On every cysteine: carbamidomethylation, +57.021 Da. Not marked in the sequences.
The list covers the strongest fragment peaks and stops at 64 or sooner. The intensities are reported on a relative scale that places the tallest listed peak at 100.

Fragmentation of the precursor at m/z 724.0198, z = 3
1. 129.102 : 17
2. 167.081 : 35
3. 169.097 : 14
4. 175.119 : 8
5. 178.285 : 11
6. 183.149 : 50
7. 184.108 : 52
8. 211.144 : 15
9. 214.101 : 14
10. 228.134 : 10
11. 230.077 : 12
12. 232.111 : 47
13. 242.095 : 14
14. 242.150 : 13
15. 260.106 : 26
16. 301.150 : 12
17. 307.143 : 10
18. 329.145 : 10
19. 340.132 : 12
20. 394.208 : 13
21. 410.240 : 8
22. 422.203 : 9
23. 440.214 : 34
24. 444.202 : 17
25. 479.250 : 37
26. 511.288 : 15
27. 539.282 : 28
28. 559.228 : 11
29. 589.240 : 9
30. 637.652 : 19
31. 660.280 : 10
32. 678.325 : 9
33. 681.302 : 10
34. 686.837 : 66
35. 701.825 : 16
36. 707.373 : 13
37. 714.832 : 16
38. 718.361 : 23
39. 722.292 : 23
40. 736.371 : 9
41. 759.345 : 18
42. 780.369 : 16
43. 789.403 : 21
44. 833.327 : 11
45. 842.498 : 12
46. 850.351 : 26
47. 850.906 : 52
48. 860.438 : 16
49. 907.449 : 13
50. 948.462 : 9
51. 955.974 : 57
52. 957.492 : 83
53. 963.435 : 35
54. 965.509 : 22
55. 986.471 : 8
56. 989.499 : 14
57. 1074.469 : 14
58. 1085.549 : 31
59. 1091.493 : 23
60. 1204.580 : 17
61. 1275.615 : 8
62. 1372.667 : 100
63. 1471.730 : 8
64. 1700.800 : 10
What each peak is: y2 +CK 307.14, y3 +H 444.20, y4 +D 559.23, y5 +Y 722.29, y6 +Q 850.35, y7 +L 963.44, y8 +Q 1091.49, y9 +L 1204.58, y10 +A 1275.62, y11 +P 1372.67, y11^2 686.84, y12 +V 1471.73, y12^2 736.37, y15 +GGD 1700.80, y15^2 850.91, y16^2 +I 907.45, y17^2 +P 955.97, y17^3 637.65, b2 +QM 260.11, y1-H2O 129.10, y6-NH3 833.33, y8-NH3 1074.47, y11-NH3^2 678.33, b2-H2O 242.10, b3-NH3 340.13, b7-H2O 681.30, b8-H2O 780.37, b10-H2O 948.46, a2 232.11, PA internal 169.10, PI-CO internal 183.15, PI internal 211.14, IGG internal 228.13, GGD internal 230.08, LQ internal 242.15, GGDV internal 329.15, PALQ internal 410.24, PIGGD internal 440.21, PIGGDV internal 539.28
Best match: QMPIGGDVPALQLQYDHCK
Certainty: almost certain, 99%
Formula: C94H148N26O29S2
Calculated mass: 2169.0347 Da
Explained intensity: 63%
Bonds covered: 14 of 18
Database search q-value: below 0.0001
Protein: Utrophin (UTRN, P46939)
Neutral mass: 2169.038 Da
Residues whose order the peaks leave open: Q1-M2, G5-D7, C18-K19

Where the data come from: The analysed material came from Homo sapiens. The sample: strain: U2OS; material: cells; genotype: overexpression of TMEM55B-GFP; extract: GFP immunoprecipitation, gel bands. The enzyme used for digestion was trypsin. For these measurements the instrument was Orbitrap Fusion Lumos and fragmentation was done by HCD.